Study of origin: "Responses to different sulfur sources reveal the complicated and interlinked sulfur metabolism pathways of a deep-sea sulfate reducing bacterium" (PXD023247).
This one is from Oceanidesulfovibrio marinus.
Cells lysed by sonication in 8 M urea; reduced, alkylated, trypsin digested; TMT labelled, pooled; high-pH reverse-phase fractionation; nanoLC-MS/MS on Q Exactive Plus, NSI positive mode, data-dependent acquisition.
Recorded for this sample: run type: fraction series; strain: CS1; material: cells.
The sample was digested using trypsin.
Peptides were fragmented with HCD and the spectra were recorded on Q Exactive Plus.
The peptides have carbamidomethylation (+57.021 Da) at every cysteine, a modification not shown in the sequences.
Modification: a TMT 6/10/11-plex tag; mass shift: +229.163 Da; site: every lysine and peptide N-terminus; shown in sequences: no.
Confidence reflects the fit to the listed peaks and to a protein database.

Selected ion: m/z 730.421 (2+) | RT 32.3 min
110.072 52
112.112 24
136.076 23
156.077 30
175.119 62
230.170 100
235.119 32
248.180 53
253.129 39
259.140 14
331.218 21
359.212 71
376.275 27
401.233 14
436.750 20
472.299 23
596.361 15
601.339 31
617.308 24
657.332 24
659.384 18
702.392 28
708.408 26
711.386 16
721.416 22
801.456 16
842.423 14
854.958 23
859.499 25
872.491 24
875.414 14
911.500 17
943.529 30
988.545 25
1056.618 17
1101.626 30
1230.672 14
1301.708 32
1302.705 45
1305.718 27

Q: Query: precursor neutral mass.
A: The calculation (m/z − 1.00728) × 2 returns 1458.827 Da.

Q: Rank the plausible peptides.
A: EIETVAALQTR
Reliability: 99%

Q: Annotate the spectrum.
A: y1 at 175.119; tag ion at 230.170; y2-NH3 at 259.140; a1 at 331.218; b1 at 359.212; b2 at 472.299; b3 at 601.339; y6 at 659.384; b4 at 702.392; parent-H2O 2+ at 721.416; b5 at 801.456; y8 at 859.499; b6 at 872.491; b7 at 943.529; y9 at 988.545; b8 at 1056.618; y10 at 1101.626